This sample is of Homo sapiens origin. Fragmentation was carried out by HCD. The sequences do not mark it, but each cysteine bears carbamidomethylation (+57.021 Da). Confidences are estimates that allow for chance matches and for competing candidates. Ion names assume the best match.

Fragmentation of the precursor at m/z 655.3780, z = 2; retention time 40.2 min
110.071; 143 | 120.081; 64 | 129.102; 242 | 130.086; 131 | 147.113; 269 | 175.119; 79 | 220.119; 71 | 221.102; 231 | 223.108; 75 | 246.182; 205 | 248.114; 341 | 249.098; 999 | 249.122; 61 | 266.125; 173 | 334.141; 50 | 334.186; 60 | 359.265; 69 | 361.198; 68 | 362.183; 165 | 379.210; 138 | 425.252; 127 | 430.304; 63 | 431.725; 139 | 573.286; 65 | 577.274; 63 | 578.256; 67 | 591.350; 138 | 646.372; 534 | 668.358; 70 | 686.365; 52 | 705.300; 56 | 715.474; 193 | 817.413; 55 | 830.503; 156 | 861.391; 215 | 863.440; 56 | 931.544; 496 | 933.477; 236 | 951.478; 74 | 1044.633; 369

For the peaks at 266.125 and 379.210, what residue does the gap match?
The two peaks differ by 113.085; this matches leucine or isoleucine (L/I), residue mass 113.084.

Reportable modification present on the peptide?
No.

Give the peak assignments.
110.071: imm. H | 129.102: y1-H2O | 130.086: y1-NH3 | 147.113: y1 | 246.182: y2 | 248.114: b2-H2O | 249.098: b2-NH3 | 266.125: b2 | 359.265: y3 | 361.198: b3-H2O | 362.183: b3-NH3 | 379.210: b3 | 430.304: y4 | 431.725: b8-H2O^2 | 577.274: b5-H2O | 578.256: b5-NH3 | 591.350: y11^2 | 646.372: parent-H2O^2 | 715.474: y7 | 830.503: y8 | 931.544: y9 | 933.477: b9-H2O | 1044.633: y10

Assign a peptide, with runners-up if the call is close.
QHITDATLAIVK
Assignment confidence: confident

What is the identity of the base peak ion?
That peak, m/z 249.098, is b2-NH3: the first 2 residues (QH), charge 1+ after loss of ammonia.

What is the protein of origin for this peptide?
Acylglycerol kinase, mitochondrial (AGK, Q53H12), residues 173 to 184.

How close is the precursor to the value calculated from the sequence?
Theoretical m/z 655.3774; mass error +1.0 ppm.